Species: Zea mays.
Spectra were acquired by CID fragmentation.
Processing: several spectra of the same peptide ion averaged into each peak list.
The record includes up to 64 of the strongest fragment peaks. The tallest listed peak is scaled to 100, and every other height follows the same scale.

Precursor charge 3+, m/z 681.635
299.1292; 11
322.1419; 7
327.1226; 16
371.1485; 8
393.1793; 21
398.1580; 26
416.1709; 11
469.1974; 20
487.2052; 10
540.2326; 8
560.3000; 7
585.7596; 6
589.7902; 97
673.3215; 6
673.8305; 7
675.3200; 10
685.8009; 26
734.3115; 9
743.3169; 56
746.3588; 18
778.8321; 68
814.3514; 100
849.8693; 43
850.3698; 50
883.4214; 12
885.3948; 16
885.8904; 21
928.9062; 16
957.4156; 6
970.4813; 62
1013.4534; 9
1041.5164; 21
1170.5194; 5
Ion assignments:
y(6) 560.3000
y(7) +D 675.3200
y(8) +A 746.3588
y(9) +H 883.4214
y(12) +SAE 1170.5194
y(12)(2+) 585.7596
y(14)(2+) +AE 685.8009
y(15)(2+) +D 743.3169
y(16)(2+) +A 778.8321
y(17)(2+) +A 814.3514
y(18)(2+) +A 849.8693
y(19)(2+) +A 885.3948
y(20)(2+) +S 928.9062
y(21)(2+) +G 957.4156
b(5) 416.1709
b(6) +A 487.2052
y(15)-18(2+) 734.3115
b(4)-18 327.1226
b(5)-18 398.1580
b(6)-18 469.1974
b(7)-18 540.2326
y(18)(2+)+i 850.3698
y(19)(2+)+i 885.8904
Ranked matches:
* EGSAAAADAESAEHADGAGVEK (prob. 0.99)
Cleavages seen: 13 of 21
Residues whose order the peaks leave open: A9-E10, S11-E13, G17-K22